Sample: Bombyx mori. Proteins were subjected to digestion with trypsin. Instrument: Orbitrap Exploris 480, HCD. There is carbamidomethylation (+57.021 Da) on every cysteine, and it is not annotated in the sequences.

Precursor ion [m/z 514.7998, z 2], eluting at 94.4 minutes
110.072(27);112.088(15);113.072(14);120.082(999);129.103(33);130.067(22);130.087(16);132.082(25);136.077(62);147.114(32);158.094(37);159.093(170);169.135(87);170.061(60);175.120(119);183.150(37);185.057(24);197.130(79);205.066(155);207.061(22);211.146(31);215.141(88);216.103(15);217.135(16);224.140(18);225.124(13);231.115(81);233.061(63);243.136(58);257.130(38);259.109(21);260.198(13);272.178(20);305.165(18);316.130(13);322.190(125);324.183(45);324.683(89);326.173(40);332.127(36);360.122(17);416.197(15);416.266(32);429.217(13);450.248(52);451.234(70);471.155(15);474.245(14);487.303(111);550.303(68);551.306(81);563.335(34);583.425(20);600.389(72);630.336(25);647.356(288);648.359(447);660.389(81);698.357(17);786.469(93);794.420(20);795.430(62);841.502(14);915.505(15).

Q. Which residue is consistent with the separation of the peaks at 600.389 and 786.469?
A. The spacing of 186.080 matches tryptophan (W), whose residue mass is 186.079.

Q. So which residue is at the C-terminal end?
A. R (arginine).

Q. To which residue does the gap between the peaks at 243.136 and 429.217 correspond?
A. The gap comes to 186.081. The residue that fits is tryptophan (W), residue mass 186.079.

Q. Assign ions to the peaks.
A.
mz,ion
112.09,imm. R-NH3
158.09,y1-NH3
159.09,imm. W
175.12,y1
215.14,a2
225.12,b2-H2O
243.14,b2
416.27,y4
429.22,b3
487.30,y5
600.39,y6
786.47,y7
915.51,y8

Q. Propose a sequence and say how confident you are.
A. {"LEWLAAAVR": "near certain"}

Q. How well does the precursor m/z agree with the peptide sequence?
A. Error in ppm: +3.5 (calculated m/z 514.7980).